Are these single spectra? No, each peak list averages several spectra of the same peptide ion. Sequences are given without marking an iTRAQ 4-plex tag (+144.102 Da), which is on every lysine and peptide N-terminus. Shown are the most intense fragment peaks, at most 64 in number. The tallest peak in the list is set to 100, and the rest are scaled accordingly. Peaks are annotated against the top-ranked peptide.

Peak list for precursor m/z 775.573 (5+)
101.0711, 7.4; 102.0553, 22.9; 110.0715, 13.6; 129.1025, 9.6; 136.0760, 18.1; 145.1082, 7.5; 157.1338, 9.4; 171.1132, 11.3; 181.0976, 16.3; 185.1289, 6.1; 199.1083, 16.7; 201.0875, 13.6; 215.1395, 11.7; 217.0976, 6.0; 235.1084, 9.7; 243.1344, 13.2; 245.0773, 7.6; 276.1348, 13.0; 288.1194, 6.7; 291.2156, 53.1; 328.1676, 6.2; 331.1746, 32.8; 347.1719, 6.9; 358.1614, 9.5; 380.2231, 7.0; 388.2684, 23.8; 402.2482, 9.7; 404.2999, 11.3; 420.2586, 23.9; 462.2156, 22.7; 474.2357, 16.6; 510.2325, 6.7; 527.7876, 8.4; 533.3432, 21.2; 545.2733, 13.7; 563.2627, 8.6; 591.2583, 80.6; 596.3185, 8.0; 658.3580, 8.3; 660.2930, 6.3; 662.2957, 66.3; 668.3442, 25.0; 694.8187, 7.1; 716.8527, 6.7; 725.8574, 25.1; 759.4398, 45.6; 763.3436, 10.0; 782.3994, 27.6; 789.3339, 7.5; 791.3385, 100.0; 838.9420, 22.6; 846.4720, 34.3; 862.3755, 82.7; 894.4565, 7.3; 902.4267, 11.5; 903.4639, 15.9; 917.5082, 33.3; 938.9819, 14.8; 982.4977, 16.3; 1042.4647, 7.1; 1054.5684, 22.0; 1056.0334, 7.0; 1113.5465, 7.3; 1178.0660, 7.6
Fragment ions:
m/z 101.0711: imm Q
m/z 102.0553: imm E
m/z 110.0715: imm H
m/z 145.1082: tag ion
m/z 157.1338: internal AL-CO
m/z 171.1132: internal PT-CO
m/z 181.0976: internal PT-H2O
m/z 185.1289: internal AL
m/z 199.1083: internal PT
m/z 201.0875: internal EA
m/z 215.1395: internal LE-CO
m/z 217.0976: internal FS-H2O
m/z 235.1084: internal FS
m/z 243.1344: internal LE
m/z 245.0773: internal ED
m/z 276.1348: internal FQ
m/z 288.1194: internal SAE
m/z 291.2156: y1
m/z 331.1746: b2
m/z 347.1719: internal FQA
m/z 358.1614: internal LED
m/z 380.2231: y5++
m/z 402.2482: y2-H2O
m/z 420.2586: y2
m/z 462.2156: b3
m/z 474.2357: internal PTFQ
m/z 527.7876: y8++
m/z 533.3432: y3
m/z 545.2733: internal PTFQA
m/z 563.2627: a4
m/z 591.2583: b4
m/z 596.3185: y9++
m/z 658.3580: internal PTFQAL
m/z 662.2957: b5
m/z 668.3442: y11++
m/z 716.8527: y12-H2O++
m/z 725.8574: y12++
m/z 759.4398: y5
m/z 763.3436: a6
m/z 782.3994: y13++
m/z 791.3385: b6
m/z 838.9420: y14++
m/z 846.4720: y6
m/z 862.3755: b7
m/z 894.4565: y15-H2O++
m/z 903.4639: y15++
m/z 917.5082: y7
m/z 938.9819: y16++
m/z 982.4977: y17++
m/z 1042.4647: b9-H2O
m/z 1054.5684: y8
m/z 1056.0334: y18++
m/z 1113.5465: y19++
m/z 1178.0660: y20++
Likeliest peptide: ADMEAEAPTFQALEDFSAELIDSGHHASPEIEK (near certain, 99%)
Modifications: only the fixed ones; Elemental formula: C163[13C]6H257N41[15N]2O59S; Backbone bonds with an ion: 24 of 32

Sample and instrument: Sample from Plasmodium falciparum. MS/MS fragmentation: HCD.